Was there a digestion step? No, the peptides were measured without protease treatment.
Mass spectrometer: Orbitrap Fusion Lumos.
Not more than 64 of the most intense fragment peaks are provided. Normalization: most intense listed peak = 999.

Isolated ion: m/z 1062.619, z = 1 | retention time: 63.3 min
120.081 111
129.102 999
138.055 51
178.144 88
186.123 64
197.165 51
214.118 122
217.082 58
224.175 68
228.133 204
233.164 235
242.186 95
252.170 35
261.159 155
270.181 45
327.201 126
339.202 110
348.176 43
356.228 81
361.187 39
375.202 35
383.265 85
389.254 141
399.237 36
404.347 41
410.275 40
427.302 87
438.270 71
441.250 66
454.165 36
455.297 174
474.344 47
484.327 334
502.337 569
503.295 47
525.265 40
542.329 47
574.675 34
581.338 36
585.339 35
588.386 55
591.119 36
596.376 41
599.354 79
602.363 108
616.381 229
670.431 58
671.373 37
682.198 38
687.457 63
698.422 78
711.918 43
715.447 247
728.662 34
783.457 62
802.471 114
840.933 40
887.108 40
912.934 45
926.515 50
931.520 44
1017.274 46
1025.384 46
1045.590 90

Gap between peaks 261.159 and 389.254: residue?
gap=128.095; residue=lysine (K); residue mass=128.095

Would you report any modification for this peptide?
None.

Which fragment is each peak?
502.337 b4 | 484.327 b4-18 | 715.447 b6 | 233.164 a2 | 616.381 b5 | 455.297 int(KINV) | 261.159 b2 | 389.254 b3 | 327.201 int(INV) | 802.471 b7 | 120.081 imm(F) | 1045.590 prec-17 | 356.228 int(KIN) | 599.354 b5-17 | 698.422 b6-17 | 687.457 a6 | 588.386 a5 | 474.344 a4 | 931.520 b8 | 348.176 y3

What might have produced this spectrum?
FLKINVSEL
Assignment confidence: 0.99
Other contenders: nothing close

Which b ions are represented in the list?
b2, b3, b4, b5, b6, b7 and b8.

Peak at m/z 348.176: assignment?
The ion at m/z 348.176 is y3, corresponding to the last 3 residues (SEL), charge 1+.

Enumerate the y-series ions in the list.
y3.

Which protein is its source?
Protein C-mannosyl-transferase DPY19L1 (DPY19L1, Q2PZI1), residues 329 to 337.